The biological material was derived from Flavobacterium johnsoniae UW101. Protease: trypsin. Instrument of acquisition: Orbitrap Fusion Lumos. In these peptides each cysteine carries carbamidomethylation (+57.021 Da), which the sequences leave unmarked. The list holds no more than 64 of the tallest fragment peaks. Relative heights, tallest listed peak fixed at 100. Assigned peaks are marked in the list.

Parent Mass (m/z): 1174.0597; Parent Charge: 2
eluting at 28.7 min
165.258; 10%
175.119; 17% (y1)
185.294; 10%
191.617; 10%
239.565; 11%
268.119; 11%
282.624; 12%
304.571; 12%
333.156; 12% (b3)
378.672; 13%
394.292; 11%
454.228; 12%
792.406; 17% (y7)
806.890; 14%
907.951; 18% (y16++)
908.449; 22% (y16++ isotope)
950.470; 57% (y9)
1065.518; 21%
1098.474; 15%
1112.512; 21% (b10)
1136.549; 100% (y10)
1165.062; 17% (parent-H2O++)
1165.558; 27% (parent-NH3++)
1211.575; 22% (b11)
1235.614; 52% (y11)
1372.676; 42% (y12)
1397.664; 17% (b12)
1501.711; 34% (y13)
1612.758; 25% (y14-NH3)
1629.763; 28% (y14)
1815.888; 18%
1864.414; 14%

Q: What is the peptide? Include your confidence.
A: FANAEGKQEHVWGTSWGVSTR, probability 0.99

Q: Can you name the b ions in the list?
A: b3, b10, b11 and b12.

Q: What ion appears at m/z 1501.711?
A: Identity of m/z 1501.711: y13 - the last 13 residues (EHVWGTSWGVSTR), charge 1+.